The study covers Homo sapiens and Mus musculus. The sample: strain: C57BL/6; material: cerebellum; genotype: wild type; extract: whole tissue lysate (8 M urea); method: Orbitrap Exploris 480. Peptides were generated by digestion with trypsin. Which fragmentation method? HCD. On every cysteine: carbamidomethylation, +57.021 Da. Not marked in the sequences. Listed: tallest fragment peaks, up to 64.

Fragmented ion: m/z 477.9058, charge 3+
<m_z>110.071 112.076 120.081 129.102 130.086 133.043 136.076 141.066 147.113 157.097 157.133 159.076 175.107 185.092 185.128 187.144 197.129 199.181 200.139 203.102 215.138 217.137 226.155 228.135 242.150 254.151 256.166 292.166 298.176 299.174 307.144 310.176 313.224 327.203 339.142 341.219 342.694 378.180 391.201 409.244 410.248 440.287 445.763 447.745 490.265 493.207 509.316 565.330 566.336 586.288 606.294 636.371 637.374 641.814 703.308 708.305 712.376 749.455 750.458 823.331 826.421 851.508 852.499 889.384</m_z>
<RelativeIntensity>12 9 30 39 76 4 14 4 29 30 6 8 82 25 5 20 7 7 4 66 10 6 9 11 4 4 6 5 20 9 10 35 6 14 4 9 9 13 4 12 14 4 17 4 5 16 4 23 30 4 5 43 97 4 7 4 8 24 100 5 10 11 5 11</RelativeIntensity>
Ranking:
#1 IIHSGGFNLDACK [0.99]
Formula: C62H98N18O19S; Calculated mass: 1430.6976 Da; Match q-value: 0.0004; From protein: Guanine nucleotide-binding protein G(z) subunit alpha (Gnaz, O70443); Protein positions: 55-67; Order not fixed by the main ion series: I1-F7
Assigned peaks:
ion	m/z
y1-NH3	130.086
y1-H2O	129.102
immonium F	120.081
y1	147.113
y4	493.207
y3	378.180
immonium H	110.071
y2	307.144
b8	826.421
b7	712.376
a2	199.181
y6-NH3	703.308
y5	606.294
immonium C(cam)	133.043